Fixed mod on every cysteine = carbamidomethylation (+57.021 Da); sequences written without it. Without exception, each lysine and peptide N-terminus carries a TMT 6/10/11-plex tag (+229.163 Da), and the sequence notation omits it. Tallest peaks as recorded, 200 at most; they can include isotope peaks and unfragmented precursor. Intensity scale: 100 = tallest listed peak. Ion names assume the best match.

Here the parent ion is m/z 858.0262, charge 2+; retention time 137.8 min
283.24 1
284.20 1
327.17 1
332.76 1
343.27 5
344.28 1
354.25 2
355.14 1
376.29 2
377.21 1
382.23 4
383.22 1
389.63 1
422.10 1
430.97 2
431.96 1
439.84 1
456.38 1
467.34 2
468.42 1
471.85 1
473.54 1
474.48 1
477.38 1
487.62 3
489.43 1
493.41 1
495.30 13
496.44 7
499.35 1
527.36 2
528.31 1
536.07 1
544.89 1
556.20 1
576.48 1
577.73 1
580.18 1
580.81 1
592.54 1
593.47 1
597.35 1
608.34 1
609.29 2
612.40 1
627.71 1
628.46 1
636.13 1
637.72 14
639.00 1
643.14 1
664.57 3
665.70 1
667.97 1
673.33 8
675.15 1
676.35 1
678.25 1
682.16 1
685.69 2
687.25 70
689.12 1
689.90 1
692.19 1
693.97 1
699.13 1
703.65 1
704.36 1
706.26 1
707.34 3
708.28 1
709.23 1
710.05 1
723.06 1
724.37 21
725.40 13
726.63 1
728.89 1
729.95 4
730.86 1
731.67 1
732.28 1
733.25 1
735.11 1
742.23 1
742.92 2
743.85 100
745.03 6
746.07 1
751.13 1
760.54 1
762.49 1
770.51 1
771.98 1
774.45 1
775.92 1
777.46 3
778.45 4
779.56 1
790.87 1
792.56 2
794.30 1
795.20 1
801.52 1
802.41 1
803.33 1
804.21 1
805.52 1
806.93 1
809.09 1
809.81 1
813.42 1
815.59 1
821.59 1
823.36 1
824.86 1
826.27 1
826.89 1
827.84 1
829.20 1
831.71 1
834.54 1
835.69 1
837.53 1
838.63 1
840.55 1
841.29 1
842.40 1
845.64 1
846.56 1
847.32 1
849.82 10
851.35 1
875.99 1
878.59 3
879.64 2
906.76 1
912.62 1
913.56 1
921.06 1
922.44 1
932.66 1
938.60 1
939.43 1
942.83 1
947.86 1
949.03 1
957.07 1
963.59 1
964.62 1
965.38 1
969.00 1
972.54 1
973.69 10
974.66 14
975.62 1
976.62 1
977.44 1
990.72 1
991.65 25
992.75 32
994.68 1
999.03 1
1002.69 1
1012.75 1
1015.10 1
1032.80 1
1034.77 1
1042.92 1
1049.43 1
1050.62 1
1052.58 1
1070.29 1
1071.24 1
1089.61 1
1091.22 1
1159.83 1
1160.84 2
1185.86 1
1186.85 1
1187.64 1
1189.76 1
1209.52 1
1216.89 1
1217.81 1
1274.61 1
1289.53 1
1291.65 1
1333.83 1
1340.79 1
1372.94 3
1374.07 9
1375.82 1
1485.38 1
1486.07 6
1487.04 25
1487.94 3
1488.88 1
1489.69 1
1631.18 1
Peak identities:
| m/z | ion |
|---|---|
| 724.37 | y8 |
| 527.36 | b3 +LLA |
| 664.57 | b4 +H |
| 777.46 | b5 +I |
| 878.59 | b6 +T |
| 991.65 | b7 +I |
| 637.72 | b11++ |
| 1486.07 | b13 +VL |
| 743.85 | b13++ |
| 707.34 | y8-NH3 |
| 973.69 | b7-H2O |
| 974.66 | b7-NH3 |
| 687.25 | y14++ or b12++ |
| 528.31 | b3 isotope |
| 665.70 | b4 isotope |
| 708.28 | y8-NH3 isotope |
| 975.62 | b7-NH3 isotope |
Ranked matches:
1. LLAHITIPAGGVLPN | 0.99
Modifications: only the fixed ones
Monoisotopic mass: 1714.0344 Da
Mass error: +2.0 ppm
Bonds covered: 7 of 14
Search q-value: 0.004
Cleavage: one end was not made by the enzyme

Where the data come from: Source organism: Paratrimastix pyriformis. Recorded for this sample: material: cells; tmt channels: differential centrifugation subcellular fractions (LOPIT). Digestion: trypsin. Instrument = Orbitrap Fusion; fragmentation = CID. Fragment tolerance: 0.5 m/z.